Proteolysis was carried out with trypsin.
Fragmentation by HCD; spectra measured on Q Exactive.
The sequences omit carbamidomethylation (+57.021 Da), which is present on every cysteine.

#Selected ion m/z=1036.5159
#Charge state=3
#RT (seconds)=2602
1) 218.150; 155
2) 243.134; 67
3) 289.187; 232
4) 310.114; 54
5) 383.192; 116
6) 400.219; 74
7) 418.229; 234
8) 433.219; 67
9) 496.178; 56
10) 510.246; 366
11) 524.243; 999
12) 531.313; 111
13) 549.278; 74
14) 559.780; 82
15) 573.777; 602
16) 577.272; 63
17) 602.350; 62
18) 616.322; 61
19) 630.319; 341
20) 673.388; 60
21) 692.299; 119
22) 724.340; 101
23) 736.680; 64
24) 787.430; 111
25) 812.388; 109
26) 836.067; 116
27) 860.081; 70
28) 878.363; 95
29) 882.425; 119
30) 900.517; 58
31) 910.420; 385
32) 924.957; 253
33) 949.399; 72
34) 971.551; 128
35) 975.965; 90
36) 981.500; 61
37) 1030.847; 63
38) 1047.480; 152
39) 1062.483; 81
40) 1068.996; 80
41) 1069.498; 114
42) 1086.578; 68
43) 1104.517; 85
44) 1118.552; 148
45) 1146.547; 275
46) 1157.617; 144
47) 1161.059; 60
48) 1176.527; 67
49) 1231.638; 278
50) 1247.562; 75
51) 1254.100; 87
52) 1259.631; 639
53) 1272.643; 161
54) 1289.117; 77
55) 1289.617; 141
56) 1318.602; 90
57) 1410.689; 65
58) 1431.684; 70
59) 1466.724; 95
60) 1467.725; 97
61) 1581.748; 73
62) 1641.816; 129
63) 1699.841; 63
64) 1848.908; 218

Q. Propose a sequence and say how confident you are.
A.
1. RFEAYGWHVIPAVDGHDADAINAAIEAAK [0.99]

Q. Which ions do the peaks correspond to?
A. 218.150 = y2+, 243.134 = internal-IE, 289.187 = y3+, 310.114 = internal-DGH, 383.192 = internal-PAVD, 400.219 = y4-H2O+, 418.229 = y4+, 433.219 = b3+, 524.243 = b8++, 531.313 = y5+, 573.777 = b9++, 577.272 = internal-PAVDGH, 602.350 = y6+, 630.319 = b10++, 673.388 = y7+, 724.340 = b6+, 787.430 = y8+, 882.425 = a7+, 900.517 = y9+, 910.420 = b7+, 924.957 = y19++, 971.551 = y10+, 975.965 = b17++, 981.500 = y20++, 1030.847 = precursor-NH3+++, 1047.480 = b8+, 1068.996 = b19++, 1069.498 = b19++ 13C, 1086.578 = y11+, 1104.517 = b20++, 1118.552 = a9+, 1146.547 = b9+, 1157.617 = y12+, 1161.059 = b21++, 1231.638 = a10+, 1259.631 = b10+, 1272.643 = y13+, 1289.117 = b24++, 1289.617 = b24++ 13C, 1410.689 = b12-NH3+, 1466.724 = y15+, 1467.725 = y15+ 13C, 1581.748 = y16+, 1641.816 = b14+, 1848.908 = y19+

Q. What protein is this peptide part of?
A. Transketolase (tktA, B6EMW0), residues 204 to 232.

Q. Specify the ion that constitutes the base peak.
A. You are looking at b8++ at m/z 524.243, which corresponds to the first 8 residues (RFEAYGWH), charge 2+.